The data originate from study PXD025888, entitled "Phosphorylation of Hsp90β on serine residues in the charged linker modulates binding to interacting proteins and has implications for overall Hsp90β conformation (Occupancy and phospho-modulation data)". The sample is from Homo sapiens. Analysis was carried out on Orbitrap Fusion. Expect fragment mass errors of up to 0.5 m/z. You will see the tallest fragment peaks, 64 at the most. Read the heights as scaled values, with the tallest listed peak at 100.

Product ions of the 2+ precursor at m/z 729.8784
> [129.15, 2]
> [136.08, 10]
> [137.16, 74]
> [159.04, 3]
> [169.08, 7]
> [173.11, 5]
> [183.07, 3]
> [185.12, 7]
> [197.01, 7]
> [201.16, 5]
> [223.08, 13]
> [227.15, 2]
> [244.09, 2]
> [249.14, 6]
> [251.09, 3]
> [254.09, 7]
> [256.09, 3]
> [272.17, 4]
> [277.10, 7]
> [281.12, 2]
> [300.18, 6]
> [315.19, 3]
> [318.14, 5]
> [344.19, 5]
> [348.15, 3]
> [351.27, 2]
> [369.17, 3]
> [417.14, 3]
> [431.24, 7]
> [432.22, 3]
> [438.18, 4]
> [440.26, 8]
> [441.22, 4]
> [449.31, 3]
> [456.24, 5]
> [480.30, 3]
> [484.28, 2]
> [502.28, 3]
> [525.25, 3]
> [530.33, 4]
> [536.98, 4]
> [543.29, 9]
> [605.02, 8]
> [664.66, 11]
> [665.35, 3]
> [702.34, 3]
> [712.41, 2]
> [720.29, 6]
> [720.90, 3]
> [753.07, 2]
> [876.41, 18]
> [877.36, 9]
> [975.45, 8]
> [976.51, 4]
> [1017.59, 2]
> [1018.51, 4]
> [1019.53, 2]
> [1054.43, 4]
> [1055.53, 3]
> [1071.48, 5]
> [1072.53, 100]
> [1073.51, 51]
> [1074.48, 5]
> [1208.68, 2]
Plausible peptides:
1) SYK[+8.0142]PVFWSPSSR[+10.0083] (almost certain)
Mods: a heavy SILAC label on K3 and a heavy SILAC label on R12 | Theoretical neutral mass: 1457.7422 Da | Mass error: +0.0 ppm | Bonds covered: 7 of 11 | Protein: Isoleucine--tRNA ligase, mitochondrial (IARS2, Q9NSE4) | Taxon: Homo sapiens | Residues the ladder does not order: S1-Y2, F6-W7, S8-S10
Fragment assignments: 136.08 imm(Y) | 159.04 imm(W) | 185.12 y1 | 223.08 a2 | 251.09 b2 | 254.09 y2-H2O | 272.17 y2 | 369.17 b3-H2O | 438.18 y4-H2O | 484.28 b4 | 525.25 y5-H2O | 543.29 y5 | 605.02 y10²⁺ | 720.90 precursor-H2O²⁺ | 876.41 y7 | 877.36 y7 isotope | 975.45 y8 | 976.51 y8 isotope | 1054.43 y9-H2O | 1072.53 y9 | 1073.51 y9 isotope | 1208.68 y10